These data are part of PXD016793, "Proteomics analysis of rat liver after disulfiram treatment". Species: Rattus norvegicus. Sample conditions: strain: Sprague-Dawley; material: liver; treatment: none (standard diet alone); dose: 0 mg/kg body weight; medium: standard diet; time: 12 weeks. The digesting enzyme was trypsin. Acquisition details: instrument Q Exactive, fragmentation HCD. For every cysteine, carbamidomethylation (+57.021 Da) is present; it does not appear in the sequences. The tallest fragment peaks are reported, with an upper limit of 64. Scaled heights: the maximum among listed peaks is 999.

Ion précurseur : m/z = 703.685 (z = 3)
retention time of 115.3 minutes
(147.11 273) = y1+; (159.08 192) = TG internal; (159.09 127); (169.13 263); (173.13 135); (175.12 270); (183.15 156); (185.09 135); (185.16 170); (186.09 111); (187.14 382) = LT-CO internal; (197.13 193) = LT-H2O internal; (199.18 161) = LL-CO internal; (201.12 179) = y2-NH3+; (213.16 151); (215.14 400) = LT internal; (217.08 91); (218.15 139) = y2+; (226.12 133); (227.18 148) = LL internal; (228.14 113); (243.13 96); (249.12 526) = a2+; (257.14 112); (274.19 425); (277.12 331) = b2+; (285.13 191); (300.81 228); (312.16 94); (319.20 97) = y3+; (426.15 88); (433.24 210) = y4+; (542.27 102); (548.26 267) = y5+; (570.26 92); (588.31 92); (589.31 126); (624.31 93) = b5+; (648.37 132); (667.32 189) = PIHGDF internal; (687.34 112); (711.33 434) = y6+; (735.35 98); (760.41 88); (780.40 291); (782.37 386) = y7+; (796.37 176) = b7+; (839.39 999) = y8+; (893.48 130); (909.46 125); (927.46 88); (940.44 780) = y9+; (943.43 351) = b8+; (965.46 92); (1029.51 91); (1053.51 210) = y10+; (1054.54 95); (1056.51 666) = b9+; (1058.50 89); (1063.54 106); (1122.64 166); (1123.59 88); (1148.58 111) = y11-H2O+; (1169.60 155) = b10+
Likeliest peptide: FEPIHGDFLLTGAYDNTAK
Assignment confidence: secure
Matched intensity: 60%
Bonds covered: 14 of 18
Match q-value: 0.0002
Protein: U4/U6 small nuclear ribonucleoprotein Prp4 (Prpf4, D4A7J8)
Order not shown by the fragments: F1-E2, P3-H5, G6-D7